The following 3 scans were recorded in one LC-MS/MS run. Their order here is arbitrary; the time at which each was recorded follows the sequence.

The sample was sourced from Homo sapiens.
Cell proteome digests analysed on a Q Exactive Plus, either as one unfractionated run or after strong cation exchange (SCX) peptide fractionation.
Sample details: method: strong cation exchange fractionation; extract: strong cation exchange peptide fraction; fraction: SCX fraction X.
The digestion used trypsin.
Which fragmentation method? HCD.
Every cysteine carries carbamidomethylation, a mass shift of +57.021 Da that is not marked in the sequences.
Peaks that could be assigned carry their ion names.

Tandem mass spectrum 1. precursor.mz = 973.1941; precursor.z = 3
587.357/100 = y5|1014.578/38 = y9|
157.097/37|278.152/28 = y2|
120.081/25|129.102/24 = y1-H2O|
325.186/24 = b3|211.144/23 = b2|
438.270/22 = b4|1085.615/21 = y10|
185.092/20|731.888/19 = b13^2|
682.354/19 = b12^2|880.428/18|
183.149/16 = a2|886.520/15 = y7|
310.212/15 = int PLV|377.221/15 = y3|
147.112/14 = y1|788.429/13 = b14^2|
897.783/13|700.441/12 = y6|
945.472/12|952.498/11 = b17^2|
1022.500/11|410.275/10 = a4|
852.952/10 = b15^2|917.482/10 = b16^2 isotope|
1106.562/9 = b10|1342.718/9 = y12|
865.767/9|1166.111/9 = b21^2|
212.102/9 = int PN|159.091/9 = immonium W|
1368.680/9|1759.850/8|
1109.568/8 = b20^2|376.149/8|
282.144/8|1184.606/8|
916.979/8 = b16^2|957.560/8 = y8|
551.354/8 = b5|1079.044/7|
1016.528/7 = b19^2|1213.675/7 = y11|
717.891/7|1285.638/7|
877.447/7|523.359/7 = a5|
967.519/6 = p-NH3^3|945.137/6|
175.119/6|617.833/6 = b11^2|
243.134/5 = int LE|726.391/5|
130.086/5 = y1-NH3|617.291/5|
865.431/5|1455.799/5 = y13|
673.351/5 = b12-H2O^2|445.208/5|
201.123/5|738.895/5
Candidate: LPNLLGHETMKEVLEQAGAWIPLVMK
Match probability: 99%
Other possibilities: none
Recorded at 182.6 min

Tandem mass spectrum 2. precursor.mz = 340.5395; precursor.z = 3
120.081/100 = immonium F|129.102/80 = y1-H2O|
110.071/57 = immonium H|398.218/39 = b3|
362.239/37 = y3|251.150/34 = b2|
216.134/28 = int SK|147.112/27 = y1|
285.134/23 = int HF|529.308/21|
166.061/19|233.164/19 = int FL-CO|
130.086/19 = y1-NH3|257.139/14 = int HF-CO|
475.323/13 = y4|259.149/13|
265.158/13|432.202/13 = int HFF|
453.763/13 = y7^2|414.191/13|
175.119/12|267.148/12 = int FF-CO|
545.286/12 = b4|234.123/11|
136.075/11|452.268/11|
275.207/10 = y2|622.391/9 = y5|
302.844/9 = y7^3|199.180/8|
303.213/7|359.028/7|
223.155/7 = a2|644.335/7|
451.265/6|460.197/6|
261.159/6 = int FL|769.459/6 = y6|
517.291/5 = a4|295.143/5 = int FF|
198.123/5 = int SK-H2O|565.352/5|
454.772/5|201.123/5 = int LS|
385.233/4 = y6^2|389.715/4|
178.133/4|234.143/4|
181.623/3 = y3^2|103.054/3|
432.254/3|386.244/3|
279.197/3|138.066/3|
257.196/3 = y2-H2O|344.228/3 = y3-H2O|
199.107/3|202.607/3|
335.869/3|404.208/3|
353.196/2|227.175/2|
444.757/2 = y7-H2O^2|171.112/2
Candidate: IHFFLSKK
Match probability: 99%
Other possibilities: none
Recorded at 41.9 min

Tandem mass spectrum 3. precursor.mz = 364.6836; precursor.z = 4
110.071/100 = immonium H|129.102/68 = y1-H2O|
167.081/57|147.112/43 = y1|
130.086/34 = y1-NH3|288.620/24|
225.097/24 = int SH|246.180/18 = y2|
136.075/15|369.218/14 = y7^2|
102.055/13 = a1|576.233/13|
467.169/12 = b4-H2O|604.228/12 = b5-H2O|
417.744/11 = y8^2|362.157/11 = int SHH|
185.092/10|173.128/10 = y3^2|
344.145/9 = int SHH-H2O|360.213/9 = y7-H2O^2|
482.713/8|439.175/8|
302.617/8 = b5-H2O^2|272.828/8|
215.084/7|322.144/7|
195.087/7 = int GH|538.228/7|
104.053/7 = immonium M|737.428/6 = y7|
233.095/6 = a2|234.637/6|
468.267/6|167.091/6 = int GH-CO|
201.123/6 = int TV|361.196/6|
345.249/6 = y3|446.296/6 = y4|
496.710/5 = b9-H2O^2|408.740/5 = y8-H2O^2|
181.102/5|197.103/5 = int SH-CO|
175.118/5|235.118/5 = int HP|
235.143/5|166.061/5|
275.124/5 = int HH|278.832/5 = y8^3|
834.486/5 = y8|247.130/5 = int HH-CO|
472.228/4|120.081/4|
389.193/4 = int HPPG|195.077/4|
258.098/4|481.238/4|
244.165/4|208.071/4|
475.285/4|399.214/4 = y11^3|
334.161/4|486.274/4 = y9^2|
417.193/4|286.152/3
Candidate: EMSHHPPGHTVVK
Match probability: 99%
Other possibilities: none
Recorded at 19.2 min